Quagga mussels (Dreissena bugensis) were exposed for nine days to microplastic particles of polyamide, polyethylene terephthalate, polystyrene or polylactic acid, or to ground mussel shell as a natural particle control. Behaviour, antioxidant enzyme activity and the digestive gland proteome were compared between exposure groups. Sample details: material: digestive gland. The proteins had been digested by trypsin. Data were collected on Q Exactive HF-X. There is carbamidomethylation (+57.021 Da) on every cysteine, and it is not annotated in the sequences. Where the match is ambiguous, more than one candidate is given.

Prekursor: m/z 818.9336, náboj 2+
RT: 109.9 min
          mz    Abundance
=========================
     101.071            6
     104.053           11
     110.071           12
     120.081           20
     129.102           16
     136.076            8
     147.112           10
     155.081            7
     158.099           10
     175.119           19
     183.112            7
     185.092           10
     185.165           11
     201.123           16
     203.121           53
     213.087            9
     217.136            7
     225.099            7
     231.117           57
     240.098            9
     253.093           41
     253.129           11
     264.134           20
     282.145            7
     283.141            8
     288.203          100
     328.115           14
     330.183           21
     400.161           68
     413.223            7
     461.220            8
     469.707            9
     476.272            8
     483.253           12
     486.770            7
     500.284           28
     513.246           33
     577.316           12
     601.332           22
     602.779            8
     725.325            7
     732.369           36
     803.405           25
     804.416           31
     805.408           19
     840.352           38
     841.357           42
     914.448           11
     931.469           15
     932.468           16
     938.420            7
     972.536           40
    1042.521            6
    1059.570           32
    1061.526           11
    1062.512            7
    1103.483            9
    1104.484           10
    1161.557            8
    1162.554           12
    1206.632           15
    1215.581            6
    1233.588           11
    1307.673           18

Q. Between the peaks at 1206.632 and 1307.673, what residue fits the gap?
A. Measured gap 101.041 versus residue mass 101.048: a match to threonine (T).

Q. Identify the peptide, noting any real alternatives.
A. MVVTFSPANITTEVK (0.99)

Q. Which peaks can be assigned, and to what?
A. 147.11 is y1; 476.27 is y4; 577.32 is y5; 972.54 is y9; 486.77 is y9^2+; 1059.57 is y10; 1206.63 is y11; 1307.67 is y12; 231.12 is b2; 330.18 is b3; 129.10 is y1-H2O; 413.22 is b4-H2O; 1042.52 is b10-H2O; 203.12 is a2; 283.14 is internal PAN; 104.05 is immonium M; 120.08 is immonium F

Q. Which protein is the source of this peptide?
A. Elongation factor 1-alpha (DPMN_070061, A0A9D3Z4Q3, Dreissena polymorpha), residues 276 to 290; the same sequence is also encoded elsewhere (other genes: 2).

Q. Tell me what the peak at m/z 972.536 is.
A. For m/z 972.536, the assignment is y9: the last 9 residues (PANITTEVK), charge 1+.

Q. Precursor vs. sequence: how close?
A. The theoretical value, m/z 818.9344, yields a relative error of -0.9 ppm.

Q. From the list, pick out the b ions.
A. b2 and b3.